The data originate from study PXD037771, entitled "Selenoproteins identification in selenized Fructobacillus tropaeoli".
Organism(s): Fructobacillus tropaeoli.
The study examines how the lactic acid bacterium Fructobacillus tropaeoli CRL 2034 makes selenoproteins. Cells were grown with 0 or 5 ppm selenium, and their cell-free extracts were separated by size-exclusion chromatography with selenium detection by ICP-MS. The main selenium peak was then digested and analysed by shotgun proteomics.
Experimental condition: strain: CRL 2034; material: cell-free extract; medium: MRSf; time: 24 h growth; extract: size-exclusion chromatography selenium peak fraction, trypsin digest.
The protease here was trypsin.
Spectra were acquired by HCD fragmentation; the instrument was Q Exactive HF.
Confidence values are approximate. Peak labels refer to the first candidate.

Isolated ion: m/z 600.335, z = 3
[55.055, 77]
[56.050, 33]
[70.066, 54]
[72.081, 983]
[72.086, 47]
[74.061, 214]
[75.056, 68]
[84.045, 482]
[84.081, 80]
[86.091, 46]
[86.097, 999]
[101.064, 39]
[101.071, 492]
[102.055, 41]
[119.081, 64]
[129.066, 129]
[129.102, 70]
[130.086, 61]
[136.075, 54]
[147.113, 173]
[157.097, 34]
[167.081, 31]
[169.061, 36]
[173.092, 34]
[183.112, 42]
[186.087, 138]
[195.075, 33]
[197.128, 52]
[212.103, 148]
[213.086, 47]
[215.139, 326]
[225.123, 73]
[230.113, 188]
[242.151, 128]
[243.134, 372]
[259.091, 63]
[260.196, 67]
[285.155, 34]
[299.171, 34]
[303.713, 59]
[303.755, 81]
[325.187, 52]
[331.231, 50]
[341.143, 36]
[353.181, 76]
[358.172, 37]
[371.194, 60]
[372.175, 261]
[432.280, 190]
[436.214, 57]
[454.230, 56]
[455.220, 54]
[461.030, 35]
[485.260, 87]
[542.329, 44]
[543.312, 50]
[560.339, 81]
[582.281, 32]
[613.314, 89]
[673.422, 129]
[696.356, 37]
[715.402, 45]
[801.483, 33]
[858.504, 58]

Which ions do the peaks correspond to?
imm(V)	72.081
y1++	74.061
imm(E-H2O)	84.045
imm(K-NH3)	84.081
imm(L/I)	86.097
imm(Q)	101.071
imm(E)	102.055
y1-H2O	129.102
y1-NH3	130.086
y1	147.113
VG internal	157.097
TA internal	173.092
GQ internal	186.087
QT-H2O internal	212.103
a2	215.139
b2-H2O	225.123
QT internal	230.113
LQ internal	242.151
b2	243.134
EE internal	259.091
y2	260.196
QVG internal	285.155
GQL internal	299.171
y3	331.231
ELQ-H2O internal	353.181
QTQ internal	358.172
ELQ internal	371.194
b3	372.175
y4	432.280
b4	485.260
y5-H2O	542.329
y10++	543.312
y5	560.339
b5	613.314
y6	673.422
b6-H2O	696.356
y7	801.483
y8	858.504

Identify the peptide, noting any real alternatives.
IEELQTQVGQLQTALK
Conf.: almost certain, 99%

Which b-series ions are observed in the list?
b2, b3, b4 and b5.

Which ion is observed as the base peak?
m/z 86.097 is identified as imm(L/I), representing the immonium ion of leucine or isoleucine.

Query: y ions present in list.
y1, y2, y3, y4, y5, y6, y7, y8 and y10.